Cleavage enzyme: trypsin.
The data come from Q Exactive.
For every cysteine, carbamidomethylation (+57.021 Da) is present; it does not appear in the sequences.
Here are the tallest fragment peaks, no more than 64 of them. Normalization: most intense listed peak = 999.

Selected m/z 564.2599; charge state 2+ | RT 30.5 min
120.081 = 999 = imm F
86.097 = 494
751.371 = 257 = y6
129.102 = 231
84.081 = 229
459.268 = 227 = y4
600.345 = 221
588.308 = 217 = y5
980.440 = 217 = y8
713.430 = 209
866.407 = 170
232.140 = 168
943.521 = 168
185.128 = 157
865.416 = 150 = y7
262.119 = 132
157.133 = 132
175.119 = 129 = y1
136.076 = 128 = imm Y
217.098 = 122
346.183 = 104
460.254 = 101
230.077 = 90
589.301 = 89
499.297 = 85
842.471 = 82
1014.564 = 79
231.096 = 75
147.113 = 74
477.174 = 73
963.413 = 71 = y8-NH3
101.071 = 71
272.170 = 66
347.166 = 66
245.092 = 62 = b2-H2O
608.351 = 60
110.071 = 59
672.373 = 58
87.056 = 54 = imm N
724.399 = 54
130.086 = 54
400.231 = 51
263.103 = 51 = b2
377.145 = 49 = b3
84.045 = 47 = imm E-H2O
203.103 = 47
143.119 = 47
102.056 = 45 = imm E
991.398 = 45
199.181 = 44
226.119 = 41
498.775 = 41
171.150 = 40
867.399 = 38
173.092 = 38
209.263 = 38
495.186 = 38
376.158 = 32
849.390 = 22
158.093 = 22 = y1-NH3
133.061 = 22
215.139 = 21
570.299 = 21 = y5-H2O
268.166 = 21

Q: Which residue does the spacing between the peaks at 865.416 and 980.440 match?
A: Gap of 115.024 observed, consistent with residue mass 115.027 for aspartate (D).

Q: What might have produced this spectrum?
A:
- FDNYEVNAR: 99%

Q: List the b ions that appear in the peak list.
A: b2 and b3.

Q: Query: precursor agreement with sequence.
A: Compared with the calculated m/z (564.2594), the error amounts to +0.8 ppm.

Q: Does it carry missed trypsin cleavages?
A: No site was missed.

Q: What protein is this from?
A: Membrane protein (VL15_28795, A0A0J5WMA2, Burkholderia cepacia), residues 274 to 282; it is shared, with other genes numbering 14.